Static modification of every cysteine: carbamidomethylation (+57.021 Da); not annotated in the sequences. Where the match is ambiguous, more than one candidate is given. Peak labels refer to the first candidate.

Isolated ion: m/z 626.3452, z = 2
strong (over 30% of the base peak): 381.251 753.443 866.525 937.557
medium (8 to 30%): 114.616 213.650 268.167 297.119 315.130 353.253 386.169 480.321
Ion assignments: {"y7+": 753.44, "y8+ +I": 866.53, "y9+ +A": 937.56, "b3+ +EGQ": 315.13, "b4+ +A": 386.17, "b3-H2O+": 297.12}
Potential peptides:
- EGQAIGAHVTLR, 90%
Calculated monoisotopic mass: 1250.6731 Da; Error: +2.2 ppm; Cleavages seen: 3 of 11; Neutral mass: 1250.676 Da; Residues whose order the peaks leave open: E1-Q3, G6-R12

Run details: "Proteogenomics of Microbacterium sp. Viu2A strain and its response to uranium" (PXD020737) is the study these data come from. Species: Microbacterium sp. Protein cleavage by trypsin. MS/MS acquired on Q Exactive HF.